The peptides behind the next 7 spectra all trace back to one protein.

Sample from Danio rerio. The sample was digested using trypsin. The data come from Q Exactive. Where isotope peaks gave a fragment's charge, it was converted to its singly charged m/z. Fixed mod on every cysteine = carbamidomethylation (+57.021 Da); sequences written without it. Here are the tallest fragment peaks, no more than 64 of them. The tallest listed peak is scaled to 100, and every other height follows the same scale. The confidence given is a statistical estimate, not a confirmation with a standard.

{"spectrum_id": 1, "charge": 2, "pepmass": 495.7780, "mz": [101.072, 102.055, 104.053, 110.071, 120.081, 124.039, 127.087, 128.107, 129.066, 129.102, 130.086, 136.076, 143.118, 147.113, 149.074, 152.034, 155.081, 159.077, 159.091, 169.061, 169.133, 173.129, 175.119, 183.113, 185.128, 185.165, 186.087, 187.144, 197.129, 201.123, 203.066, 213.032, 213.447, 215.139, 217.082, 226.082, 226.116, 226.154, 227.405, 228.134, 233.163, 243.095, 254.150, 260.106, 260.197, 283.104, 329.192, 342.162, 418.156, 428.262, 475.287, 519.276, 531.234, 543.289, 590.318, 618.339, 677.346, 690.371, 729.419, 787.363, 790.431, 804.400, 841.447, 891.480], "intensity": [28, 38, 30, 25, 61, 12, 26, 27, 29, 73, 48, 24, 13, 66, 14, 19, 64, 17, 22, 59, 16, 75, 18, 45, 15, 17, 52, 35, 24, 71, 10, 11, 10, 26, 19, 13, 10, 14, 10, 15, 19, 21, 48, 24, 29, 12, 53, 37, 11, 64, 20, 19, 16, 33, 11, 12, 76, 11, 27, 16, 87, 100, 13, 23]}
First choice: VTLSDSQIK (prob. 0.99)
Peaks accounted for: 147.11 -> y1, 260.20 -> y2, 475.29 -> y4, 590.32 -> y5, 677.35 -> y6, 790.43 -> y7, 891.48 -> y8, 201.12 -> b2, 129.10 -> y1-H2O, 130.09 -> y1-NH3, 183.11 -> b2-H2O, 173.13 -> a2, 418.16 -> SDSQ internal, 101.07 -> Q immonium

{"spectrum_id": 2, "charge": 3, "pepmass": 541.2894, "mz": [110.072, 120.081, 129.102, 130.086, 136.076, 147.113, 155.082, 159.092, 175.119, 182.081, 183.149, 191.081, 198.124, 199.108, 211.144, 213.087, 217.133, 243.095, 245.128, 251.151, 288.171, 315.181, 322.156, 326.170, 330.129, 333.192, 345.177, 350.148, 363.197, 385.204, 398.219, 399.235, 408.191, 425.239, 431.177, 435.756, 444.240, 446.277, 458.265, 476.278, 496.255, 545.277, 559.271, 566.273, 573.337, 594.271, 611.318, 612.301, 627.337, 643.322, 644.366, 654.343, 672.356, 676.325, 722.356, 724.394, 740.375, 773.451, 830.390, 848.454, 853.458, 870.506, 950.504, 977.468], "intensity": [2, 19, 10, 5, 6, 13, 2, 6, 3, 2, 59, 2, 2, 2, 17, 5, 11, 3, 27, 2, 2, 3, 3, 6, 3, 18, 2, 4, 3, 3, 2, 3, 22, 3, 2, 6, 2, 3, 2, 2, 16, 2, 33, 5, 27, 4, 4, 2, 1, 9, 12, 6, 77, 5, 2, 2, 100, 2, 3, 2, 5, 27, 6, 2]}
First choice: KTDVDIPLPFYWK (prob. 0.90)
Peaks accounted for: 147.11 -> y1, 333.19 -> y2, 496.26 -> y3, 643.32 -> y4, 740.38 -> y5, 853.46 -> y6, 950.50 -> y7, 345.18 -> b3, 444.24 -> b4, 559.27 -> b5, 672.36 -> b6, 385.20 -> b7++, 129.10 -> y1-H2O, 130.09 -> y1-NH3, 315.18 -> y2-H2O, 654.34 -> b6-H2O, 183.15 -> IP-CO internal, 211.14 -> IP internal, 217.13 -> PF-CO internal, 245.13 -> PF internal, 322.16 -> YW-CO internal, 326.17 -> DIP internal, 330.13 -> DVD internal, 350.15 -> YW internal, 408.19 -> PFY internal, 425.24 -> VDIP internal, 431.18 -> TDVD internal, 594.27 -> PFYW internal, 120.08 -> F immonium, 136.08 -> Y immonium, 159.09 -> W immonium

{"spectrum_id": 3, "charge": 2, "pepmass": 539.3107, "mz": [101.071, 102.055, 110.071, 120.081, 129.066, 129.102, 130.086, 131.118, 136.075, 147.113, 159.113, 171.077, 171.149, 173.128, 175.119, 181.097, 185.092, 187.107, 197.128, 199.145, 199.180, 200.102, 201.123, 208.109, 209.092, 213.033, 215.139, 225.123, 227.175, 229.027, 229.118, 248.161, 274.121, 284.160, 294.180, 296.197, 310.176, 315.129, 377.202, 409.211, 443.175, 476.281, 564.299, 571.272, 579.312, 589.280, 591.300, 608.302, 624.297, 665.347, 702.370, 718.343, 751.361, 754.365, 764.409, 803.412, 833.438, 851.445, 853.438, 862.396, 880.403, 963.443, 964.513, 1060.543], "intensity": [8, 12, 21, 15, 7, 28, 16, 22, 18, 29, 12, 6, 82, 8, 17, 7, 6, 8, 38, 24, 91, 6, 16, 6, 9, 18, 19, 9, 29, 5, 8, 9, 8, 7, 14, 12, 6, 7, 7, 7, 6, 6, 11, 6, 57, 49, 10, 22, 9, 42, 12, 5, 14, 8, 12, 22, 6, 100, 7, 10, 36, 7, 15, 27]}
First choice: ILSVTSTQTK (prob. 0.99)
Peaks accounted for: 147.11 -> y1, 248.16 -> y2, 564.30 -> y5, 665.35 -> y6, 764.41 -> y7, 851.45 -> y8, 227.18 -> b2, 129.10 -> y1-H2O, 130.09 -> y1-NH3, 833.44 -> y8-H2O, 296.20 -> b3-H2O, 199.18 -> a2, 101.07 -> Q immonium

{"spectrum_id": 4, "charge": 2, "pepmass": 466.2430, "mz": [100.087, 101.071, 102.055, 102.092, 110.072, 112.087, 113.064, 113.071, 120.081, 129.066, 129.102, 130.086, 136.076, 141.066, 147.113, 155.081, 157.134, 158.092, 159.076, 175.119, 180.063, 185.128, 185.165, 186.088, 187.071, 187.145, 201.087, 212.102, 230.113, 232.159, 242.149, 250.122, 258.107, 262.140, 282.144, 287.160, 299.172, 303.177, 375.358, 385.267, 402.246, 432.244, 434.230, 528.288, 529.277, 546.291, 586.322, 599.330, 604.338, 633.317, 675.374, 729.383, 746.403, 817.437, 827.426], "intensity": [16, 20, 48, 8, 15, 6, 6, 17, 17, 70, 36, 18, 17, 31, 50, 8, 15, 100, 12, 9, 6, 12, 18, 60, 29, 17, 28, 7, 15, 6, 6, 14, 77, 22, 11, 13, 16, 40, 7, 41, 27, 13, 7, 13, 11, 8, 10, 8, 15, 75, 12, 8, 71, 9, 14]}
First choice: NALSNGIDK (prob. 0.90)
Peaks accounted for: 147.11 -> y1, 262.14 -> y2, 432.24 -> y4, 546.29 -> y5, 633.32 -> y6, 746.40 -> y7, 817.44 -> y8, 186.09 -> b2, 299.17 -> b3, 129.10 -> y1-H2O, 130.09 -> y1-NH3, 729.38 -> y7-NH3, 282.14 -> b3-NH3, 158.09 -> a2

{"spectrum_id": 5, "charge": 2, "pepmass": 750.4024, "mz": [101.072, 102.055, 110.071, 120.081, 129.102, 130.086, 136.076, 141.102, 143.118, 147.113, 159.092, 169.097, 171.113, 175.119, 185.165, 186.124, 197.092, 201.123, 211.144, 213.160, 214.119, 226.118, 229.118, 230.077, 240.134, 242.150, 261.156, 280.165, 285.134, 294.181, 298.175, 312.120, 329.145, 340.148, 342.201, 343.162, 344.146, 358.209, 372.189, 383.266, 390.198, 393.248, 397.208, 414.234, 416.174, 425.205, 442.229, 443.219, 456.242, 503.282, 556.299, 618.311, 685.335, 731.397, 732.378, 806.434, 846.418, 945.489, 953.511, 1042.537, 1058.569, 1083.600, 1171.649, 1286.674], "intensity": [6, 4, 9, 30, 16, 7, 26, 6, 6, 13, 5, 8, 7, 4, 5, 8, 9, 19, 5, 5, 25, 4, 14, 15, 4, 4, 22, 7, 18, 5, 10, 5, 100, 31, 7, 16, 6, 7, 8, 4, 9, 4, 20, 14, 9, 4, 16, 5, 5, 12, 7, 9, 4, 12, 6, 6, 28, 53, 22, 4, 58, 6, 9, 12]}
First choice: VNDIIVDLDLENK (prob. 0.99)
Peaks accounted for: 147.11 -> y1, 261.16 -> y2, 390.20 -> y3, 503.28 -> y4, 618.31 -> y5, 731.40 -> y6, 846.42 -> y7, 945.49 -> y8, 1058.57 -> y9, 1171.65 -> y10, 1286.67 -> y11, 214.12 -> b2, 329.15 -> b3, 442.23 -> b4, 129.10 -> y1-H2O, 130.09 -> y1-NH3, 372.19 -> y3-H2O, 197.09 -> b2-NH3, 312.12 -> b3-NH3, 425.21 -> b4-NH3, 186.12 -> a2, 414.23 -> a4, 185.17 -> IV-CO internal, 201.12 -> DI-CO internal, 213.16 -> IV internal, 229.12 -> DI internal, 230.08 -> ND internal, 342.20 -> DII internal, 343.16 -> NDI internal, 344.15 -> DLD internal, 456.24 -> NDII internal, 102.06 -> E immonium

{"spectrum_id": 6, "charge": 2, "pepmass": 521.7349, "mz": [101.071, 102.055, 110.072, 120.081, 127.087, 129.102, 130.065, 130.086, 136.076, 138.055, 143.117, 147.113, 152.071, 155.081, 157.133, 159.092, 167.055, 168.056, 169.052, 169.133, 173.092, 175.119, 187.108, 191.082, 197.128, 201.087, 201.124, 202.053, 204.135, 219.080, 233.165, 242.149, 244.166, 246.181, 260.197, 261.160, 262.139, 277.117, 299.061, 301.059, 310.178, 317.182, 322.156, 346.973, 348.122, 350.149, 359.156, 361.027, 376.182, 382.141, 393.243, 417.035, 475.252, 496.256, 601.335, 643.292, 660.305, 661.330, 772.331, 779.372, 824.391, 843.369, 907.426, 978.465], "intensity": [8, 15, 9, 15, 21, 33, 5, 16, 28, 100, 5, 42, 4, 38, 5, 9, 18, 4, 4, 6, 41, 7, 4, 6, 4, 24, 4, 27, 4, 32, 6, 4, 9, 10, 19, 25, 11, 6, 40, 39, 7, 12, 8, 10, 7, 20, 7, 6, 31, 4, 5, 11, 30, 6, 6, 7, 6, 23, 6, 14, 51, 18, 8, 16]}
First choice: AM(ox)YWVNDK (prob. 0.99)
Peaks accounted for: 147.11 -> y1, 262.14 -> y2, 376.18 -> y3, 475.25 -> y4, 661.33 -> y5, 824.39 -> y6, 219.08 -> b2, 382.14 -> b3, 129.10 -> y1-H2O, 130.09 -> y1-NH3, 359.16 -> y3-NH3, 907.43 -> y7-CH4SO, 155.08 -> b2-CH4SO, 136.08 -> Y immonium, 159.09 -> W immonium

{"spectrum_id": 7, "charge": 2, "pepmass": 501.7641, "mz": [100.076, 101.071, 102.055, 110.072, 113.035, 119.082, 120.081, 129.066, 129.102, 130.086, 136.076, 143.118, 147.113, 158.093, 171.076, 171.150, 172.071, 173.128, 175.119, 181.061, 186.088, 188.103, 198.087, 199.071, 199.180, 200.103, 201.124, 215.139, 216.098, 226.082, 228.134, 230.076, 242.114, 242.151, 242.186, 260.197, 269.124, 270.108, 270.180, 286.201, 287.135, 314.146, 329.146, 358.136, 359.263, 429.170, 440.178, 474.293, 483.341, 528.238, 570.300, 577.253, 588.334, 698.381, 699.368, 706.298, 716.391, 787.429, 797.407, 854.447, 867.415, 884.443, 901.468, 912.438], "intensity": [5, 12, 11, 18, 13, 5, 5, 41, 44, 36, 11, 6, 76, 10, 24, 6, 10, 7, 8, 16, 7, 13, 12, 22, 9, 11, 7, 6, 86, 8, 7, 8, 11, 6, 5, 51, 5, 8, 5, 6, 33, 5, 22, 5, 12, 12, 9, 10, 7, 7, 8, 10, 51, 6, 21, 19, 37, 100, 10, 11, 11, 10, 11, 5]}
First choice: TNAQNDVLK (prob. 0.99)
Peaks accounted for: 147.11 -> y1, 260.20 -> y2, 359.26 -> y3, 474.29 -> y4, 588.33 -> y5, 716.39 -> y6, 787.43 -> y7, 901.47 -> y8, 216.10 -> b2, 287.14 -> b3, 129.10 -> y1-H2O, 130.09 -> y1-NH3, 242.19 -> y2-H2O, 698.38 -> y6-H2O, 699.37 -> y6-NH3, 884.44 -> y8-NH3, 198.09 -> b2-H2O, 199.07 -> b2-NH3, 269.12 -> b3-H2O, 270.11 -> b3-NH3, 188.10 -> a2, 158.09 -> NA-CO internal, 186.09 -> NA internal, 200.10 -> AQ internal, 230.08 -> ND internal, 314.15 -> NAQ internal, 329.15 -> NDV internal, 358.14 -> QND internal, 429.17 -> AQND internal, 101.07 -> Q immonium

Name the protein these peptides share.
Apolipoprotein B-100 (apoba, A0A8N7T7N7).